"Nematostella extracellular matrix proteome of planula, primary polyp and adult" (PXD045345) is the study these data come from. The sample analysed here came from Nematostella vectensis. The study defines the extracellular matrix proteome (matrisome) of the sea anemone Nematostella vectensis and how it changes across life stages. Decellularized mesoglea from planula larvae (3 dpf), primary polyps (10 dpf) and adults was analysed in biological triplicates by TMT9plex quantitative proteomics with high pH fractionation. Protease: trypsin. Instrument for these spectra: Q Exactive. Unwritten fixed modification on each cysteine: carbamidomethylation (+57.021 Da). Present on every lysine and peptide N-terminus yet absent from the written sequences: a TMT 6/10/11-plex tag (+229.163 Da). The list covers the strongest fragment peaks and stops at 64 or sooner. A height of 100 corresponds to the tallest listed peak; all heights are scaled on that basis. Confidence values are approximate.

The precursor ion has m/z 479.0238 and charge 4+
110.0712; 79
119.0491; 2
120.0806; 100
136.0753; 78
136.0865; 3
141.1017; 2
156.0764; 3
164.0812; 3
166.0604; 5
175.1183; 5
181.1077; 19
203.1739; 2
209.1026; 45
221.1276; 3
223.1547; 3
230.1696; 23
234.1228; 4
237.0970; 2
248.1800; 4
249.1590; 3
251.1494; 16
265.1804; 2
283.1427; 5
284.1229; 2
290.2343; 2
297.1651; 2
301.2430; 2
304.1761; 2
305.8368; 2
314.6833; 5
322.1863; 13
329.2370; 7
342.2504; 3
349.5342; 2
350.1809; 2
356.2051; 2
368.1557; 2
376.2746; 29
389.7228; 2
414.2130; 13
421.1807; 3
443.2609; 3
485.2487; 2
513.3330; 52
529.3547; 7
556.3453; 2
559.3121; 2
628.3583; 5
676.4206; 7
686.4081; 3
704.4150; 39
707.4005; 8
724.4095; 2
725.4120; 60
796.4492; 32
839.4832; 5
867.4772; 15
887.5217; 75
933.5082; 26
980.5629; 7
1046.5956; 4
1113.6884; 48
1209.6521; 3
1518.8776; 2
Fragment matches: 376.27 (y(1) +K); 513.33 (y(2) +H); 628.36 (y(3) +D); 314.68 (y(3)++); 725.41 (y(4) +P); 796.45 (y(5) +A); 933.51 (y(6) +H); 1046.60 (y(7) +L); 349.53 (y(7)+++); 1209.65 (y(8) +Y); 329.24 (b(1) +V); 704.42 (b(4) +DIF); 867.48 (b(5) +Y); 980.56 (b(6) +L); 559.31 (b(7)++ +H); 707.40 (y(4)-H2O); 389.72 (y(5)-H2O++); 686.41 (b(4)-H2O); 301.24 (a(1)); 529.35 (a(3)); 676.42 (a(4)); 839.48 (a(5)); 181.11 (internal HA-CO); 209.10 (internal HA); 223.15 (internal LH-CO); 251.15 (internal LH); 284.12 (internal APD); 322.19 (internal LHA); 414.21 (internal YLH); 421.18 (internal HAPD); 485.25 (internal YLHA); 110.07 (imm(H)); 120.08 (imm(F)); 136.08 (imm(Y)); 230.17 (intact tag)
Matches: {"VDIFYLHAPDHK": "secure, 99%"}
Molecular formula: C85[13C]8H139N19[15N]2O22
Precursor mass error: +2.5 ppm
Explained intensity: 79%
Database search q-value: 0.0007
Organism: Nematostella vectensis
Precursor neutral mass: 1912.066 Da